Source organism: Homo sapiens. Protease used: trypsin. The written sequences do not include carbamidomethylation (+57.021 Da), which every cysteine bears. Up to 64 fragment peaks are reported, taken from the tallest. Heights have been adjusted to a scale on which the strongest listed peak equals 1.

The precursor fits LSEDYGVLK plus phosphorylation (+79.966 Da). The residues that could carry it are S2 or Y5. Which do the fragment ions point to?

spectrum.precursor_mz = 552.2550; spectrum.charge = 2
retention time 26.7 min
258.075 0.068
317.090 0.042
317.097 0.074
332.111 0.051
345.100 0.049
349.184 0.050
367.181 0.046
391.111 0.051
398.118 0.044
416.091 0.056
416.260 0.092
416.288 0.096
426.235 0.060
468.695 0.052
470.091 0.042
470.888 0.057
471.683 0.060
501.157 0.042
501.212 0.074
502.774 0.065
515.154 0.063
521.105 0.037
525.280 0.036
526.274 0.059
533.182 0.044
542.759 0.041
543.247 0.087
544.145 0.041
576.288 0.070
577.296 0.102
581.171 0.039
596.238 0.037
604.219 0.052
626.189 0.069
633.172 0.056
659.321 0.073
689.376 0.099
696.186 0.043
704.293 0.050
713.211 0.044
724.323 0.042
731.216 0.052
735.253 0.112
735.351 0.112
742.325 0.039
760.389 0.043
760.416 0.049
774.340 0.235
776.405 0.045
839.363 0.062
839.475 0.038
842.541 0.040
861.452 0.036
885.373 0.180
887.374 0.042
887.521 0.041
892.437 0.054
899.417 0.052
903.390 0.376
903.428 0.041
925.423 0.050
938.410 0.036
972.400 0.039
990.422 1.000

A fit to y5 at 659.321, y6 at 774.340 and y7 at 903.390 is obtained with Y5 and not with S2. The site of modification is Y5; the peptide is LSEDY(+79.97)GVLK.

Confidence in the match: near certain
Ions assigned:
- 416.288: y4
- 659.321: y5
- 774.340: y6
- 903.390: y7
- 990.422: y8
- 885.373: y7-H2O
- 543.247: precursor-H2O++
- 332.111: internal SED
- 515.154: internal DY(+79.97)GV